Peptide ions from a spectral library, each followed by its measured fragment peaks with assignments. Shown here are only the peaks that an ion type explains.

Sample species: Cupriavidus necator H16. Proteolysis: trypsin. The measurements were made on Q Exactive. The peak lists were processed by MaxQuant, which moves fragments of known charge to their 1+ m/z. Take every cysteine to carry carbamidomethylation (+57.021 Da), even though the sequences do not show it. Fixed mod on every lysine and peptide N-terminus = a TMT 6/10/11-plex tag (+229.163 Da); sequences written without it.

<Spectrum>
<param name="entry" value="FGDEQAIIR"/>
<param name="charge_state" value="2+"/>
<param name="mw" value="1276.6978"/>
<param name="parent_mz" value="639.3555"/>
<productMz>101.072 102.056 112.088 120.082 157.110 158.093 175.120 230.172 271.178 288.205 311.137 329.148 349.246 377.241 384.262 401.289 434.262 472.327 549.290 600.385 650.336 678.333 729.428 778.395 806.391 844.453 877.428 901.475 962.515 990.512 1103.599</productMz>
<rel_int>9 9 8 11 3 10 67 100 12 7 3 2 9 10 2 4 4 5 32 12 3 24 33 4 31 4 43 19 4 13 4</rel_int>
<annotation>"Q immonium" "E immonium" "R-NH3 immonium" "F immonium" "y1-H2O" "y1-NH3" "y1" "tag ion" "y2-NH3" "y2" "EQA-H2O internal" "EQA internal" "a1" "b1" "y3-NH3" "y3" "b2" "y4" "b3" "y5" "a4" "b4" "y6" "a5" "b5" "y7" "b6" "y8" "a7" "b7" "b8"</annotation>
</Spectrum>
Assignment confidence: 99%

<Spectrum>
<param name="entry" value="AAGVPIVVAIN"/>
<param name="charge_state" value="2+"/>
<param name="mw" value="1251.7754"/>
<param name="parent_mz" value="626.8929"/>
<productMz>133.062 229.120 230.171 246.146 273.213 301.209 310.214 372.246 429.267 500.341 528.336 710.478 738.473 809.544 837.542 936.610 1007.644</productMz>
<rel_int>15 3 60 8 3 4 6 5 16 12 79 5 100 3 56 4 4</rel_int>
<annotation>"y1" "y2-NH3" "tag ion" "y2" "a1" "b1" "VPI internal" "b2" "b3" "a4" "b4" "a6" "b6" "a7" "b7" "b8" "b9"</annotation>
</Spectrum>
Assignment confidence: 99%

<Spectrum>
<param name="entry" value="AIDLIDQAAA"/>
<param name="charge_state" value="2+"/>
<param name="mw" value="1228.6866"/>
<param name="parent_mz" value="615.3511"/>
<productMz>101.072 143.082 161.093 172.109 200.104 201.124 229.119 230.171 244.094 273.213 301.208 315.131 342.204 357.178 386.297 414.293 529.320 642.403 727.494 755.488 870.514 970.578 998.572 1069.612</productMz>
<rel_int>12 6 7 2 2 1 9 11 18 2 6 4 2 2 2 6 54 100 3 33 28 1 5 4</rel_int>
<annotation>"Q immonium" "y2-H2O" "y2" "QA-CO internal" "QA internal" "ID-CO internal" "ID internal" "tag ion" "DQ internal" "a1" "b1" "DQA internal" "IDL internal" "IDQ internal" "a2" "b2" "b3" "b4" "a5" "b5" "b6" "a7" "b7" "b8"</annotation>
</Spectrum>
Assignment confidence: 99%

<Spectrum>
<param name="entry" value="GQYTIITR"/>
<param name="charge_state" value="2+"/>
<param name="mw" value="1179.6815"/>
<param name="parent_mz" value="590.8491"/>
<productMz>101.072 112.088 136.076 158.093 175.120 230.171 259.140 259.197 276.168 287.193 372.225 387.256 415.251 502.334 550.321 578.314 603.382 651.368 661.352 679.362 764.451 766.448 774.437 792.447 894.504 905.530 1006.584 1180.690</productMz>
<rel_int>1 2 3 3 17 20 7 1 2 3 1 2 5 1 1 5 1 1 7 16 2 3 2 11 2 4 1 100</rel_int>
<annotation>"Q immonium" "R-NH3 immonium" "Y immonium" "y1-NH3" "y1" "tag ion" "y2-NH3" "a1" "y2" "b1" "y3-NH3" "a2" "b2" "y4" "a3" "b3" "y5" "a4" "b4-H2O" "b4" "a5" "y6" "b5-H2O" "b5" "y7" "b6" "b7" "prec"</annotation>
</Spectrum>
Assignment confidence: 99%